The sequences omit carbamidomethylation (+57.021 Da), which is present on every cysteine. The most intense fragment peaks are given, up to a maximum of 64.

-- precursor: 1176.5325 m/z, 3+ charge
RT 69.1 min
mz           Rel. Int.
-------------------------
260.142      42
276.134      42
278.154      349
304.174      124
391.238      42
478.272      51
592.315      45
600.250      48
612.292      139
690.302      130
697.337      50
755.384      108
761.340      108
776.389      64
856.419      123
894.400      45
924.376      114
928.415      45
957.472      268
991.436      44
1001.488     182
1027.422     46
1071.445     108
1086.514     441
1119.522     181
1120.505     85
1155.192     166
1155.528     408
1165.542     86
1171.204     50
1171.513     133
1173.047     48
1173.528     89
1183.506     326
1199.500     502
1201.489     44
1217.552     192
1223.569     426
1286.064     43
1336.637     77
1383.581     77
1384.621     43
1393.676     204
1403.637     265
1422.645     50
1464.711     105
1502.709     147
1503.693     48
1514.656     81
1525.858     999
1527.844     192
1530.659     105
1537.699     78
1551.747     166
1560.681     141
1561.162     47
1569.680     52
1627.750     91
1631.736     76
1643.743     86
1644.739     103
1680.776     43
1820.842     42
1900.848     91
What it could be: {"FRCPESM[Oxidation]FQPSFLGM[Oxidation]ESAGIHETTYNSIMK": "secure"}
Modifications: oxidation on M7 and oxidation on M15 | Elemental formula: C153H231N39O49S4 | Theoretical neutral mass: 3526.5666 Da | Precursor error: +2.6 ppm | Share of listed intensity explained: 56% | Cleavages seen: 22 of 29 | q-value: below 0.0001 | From protein: Actin (DPMN_146333, A0A9D4F5N1) | Position in protein: 343-372 | Protein's organism: Dreissena polymorpha
Annotated peaks: y2-H2O (260.142), internal FQ (276.134), y2 (278.154), b2 (304.174), y3 (391.238), y4 (478.272), y5 (592.315), b9²⁺ (600.250), y10²⁺ (612.292), b5 (690.302), y12²⁺ (697.337), y6 (755.384), y14²⁺ (776.389), y7 (856.419), b7 (924.376), y8 (957.472), b8 (1071.445), y9 (1086.514), p-CH4SO³⁺ (1155.192), p-CH4SO³⁺ isotope (1155.528), b9 (1199.500), y10 (1223.569), b22²⁺ (1286.064), y11 (1336.637), b11 (1383.581), y12 (1393.676), y13 (1464.711), b12 (1530.659), y14 (1551.747), b27-NH3²⁺ (1560.681), b13 (1643.743), b13 isotope (1644.739), y15 (1680.776), y17-CH4SO (1820.842)

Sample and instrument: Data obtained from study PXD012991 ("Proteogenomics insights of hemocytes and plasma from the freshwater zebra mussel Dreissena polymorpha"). Source species: Dreissena polymorpha. The digest was prepared with trypsin. The experiment used Q Exactive as its mass spectrometer.